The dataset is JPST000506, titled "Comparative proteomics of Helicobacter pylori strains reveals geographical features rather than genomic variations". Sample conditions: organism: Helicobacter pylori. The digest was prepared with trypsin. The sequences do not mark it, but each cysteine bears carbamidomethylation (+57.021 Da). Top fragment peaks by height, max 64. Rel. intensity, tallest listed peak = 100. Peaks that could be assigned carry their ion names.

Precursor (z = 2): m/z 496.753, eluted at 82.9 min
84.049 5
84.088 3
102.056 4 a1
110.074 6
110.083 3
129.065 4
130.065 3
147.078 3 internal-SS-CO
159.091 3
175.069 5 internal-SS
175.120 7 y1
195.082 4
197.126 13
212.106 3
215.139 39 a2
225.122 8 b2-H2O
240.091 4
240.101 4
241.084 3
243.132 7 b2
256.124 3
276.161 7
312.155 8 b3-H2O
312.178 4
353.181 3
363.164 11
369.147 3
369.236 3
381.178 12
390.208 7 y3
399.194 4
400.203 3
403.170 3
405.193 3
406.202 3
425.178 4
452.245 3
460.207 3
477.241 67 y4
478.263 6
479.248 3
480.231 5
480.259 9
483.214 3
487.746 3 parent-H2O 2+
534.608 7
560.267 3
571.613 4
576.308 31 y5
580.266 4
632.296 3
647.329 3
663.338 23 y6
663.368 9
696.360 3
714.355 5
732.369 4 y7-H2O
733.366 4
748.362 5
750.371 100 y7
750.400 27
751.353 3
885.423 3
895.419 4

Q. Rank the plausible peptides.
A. EISSVSNTR
Assignment confidence: near certain

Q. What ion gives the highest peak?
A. mz=750.371; ion=y7; description=the last 7 residues (SSVSNTR), charge 1+

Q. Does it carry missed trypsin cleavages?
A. No site was missed.